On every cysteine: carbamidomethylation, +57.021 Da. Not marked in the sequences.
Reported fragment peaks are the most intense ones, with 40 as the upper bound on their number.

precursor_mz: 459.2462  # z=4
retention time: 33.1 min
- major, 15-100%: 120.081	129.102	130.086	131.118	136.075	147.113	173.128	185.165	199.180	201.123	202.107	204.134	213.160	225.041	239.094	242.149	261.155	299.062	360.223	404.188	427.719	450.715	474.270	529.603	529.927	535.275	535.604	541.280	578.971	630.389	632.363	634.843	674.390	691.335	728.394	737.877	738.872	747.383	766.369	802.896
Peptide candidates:
* VLQDDKKLQEYNVGGK (confidence 0.99)
Bonds covered: 9 of 15; Source protein: Large proline-rich protein BAG6 (BAG6, P46379); Residues: 65-80; Taxon: Homo sapiens; Order not shown by the fragments: D4-Q9, E10-Y11
Explained peaks:
y1	147.11
y2	204.13
y3	261.16
y4	360.22
y5	474.27
y7	766.37
y13^2+	747.38
y14^3+	541.28
y15^3+	578.97
b2	213.16
b12^2+	737.88
y1-H2O	129.10
y1-NH3	130.09
y13-NH3^2+	738.87
y14-NH3^2+	802.90
a2	185.17
LQ internal	242.15
imm(Y)	136.08

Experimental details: In terms of species, the sample is from Homo sapiens. The protease used was trypsin. Precursor fragmentation: HCD.